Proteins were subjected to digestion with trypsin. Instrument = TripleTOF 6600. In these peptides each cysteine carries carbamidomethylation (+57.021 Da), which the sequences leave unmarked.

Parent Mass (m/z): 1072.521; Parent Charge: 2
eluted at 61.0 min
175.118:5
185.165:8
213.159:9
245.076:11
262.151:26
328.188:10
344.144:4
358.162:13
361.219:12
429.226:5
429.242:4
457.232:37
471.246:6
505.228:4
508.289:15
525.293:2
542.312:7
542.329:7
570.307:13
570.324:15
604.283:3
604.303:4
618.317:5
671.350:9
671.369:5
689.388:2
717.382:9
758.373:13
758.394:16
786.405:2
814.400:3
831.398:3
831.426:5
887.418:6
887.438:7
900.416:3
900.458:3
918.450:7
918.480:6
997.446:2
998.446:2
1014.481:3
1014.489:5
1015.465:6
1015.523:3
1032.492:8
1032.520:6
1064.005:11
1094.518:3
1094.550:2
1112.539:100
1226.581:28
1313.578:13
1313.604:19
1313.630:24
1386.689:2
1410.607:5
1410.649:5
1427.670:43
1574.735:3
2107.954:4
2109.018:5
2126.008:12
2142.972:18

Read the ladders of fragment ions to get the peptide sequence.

Precursor m/z = 1072.521, charge = 2+, neutral mass = 2143.027 Da.

From the C-terminus, the y series, with water plus one proton (19.018) as its origin:
y1 175.118: +156.100 = R
y2 262.151: +87.033 = S
y3 361.219: +99.068 = V
y4 508.289: +147.070 = F
y5 671.350: +163.061 = Y
y6 758.373: +87.023 = S
y7 887.418: +129.045 = E
y8 1015.465: +128.047 = Q
y ion 1313.604: +298.139 = a gap (residues unknown)
y ion 1574.735: +261.131 = perhaps F + N (order unknown)
Step from the last y ion to MH+: 569.30 = a gap (residues unknown)

Series: b; read from: N-terminus; start: a proton (1.007):
b2 213.159: +212.152 = perhaps L/I + V (order unknown)
b3 328.188: +115.029 = D
b4 457.232: +129.044 = E
b5 570.307: +113.075 = L/I
b6 717.382: +147.075 = F
b7 831.426: +114.044 = N
b8 918.450: +87.024 = S
b9 1032.492: +114.042 = N

The complement of y 1015.465 lies 97.08 from b 1032.492: P

From these steps alone: [212.152 Da]DELFNSNPQESYFVSR. I and L are not distinguished.

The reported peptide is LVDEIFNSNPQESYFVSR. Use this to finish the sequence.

212.152 Da is LV, whose residues add up to 212.152.
Its calculated mass is 2143.022 Da, and the precursor gives 2143.027.

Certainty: 0.99
Fragment assignments: {"1112.539": "y9", "1427.670": "y12", "457.232": "b4", "1226.581": "y10", "262.151": "y2", "1313.604": "y11", "508.289": "y4", "570.307": "b5", "758.373": "y6", "358.162": "int. DEI", "361.219": "y3", "245.076": "int. DE", "1064.005": "prec-17^2+", "328.188": "b3", "671.350": "y5", "717.382": "b6", "213.159": "b2", "185.165": "a2", "1032.492": "b9", "918.450": "b8", "1015.465": "y8", "887.418": "y7", "831.426": "b7", "1410.649": "y12-17", "1014.489": "b9-18", "175.118": "y1", "344.144": "int. VDE", "505.228": "int. DEIF", "900.458": "b8-18", "900.416": "y15-17^2+", "1094.518": "y9-18", "1574.735": "y13", "814.400": "b7-17", "998.446": "y8-17", "689.388": "a6"}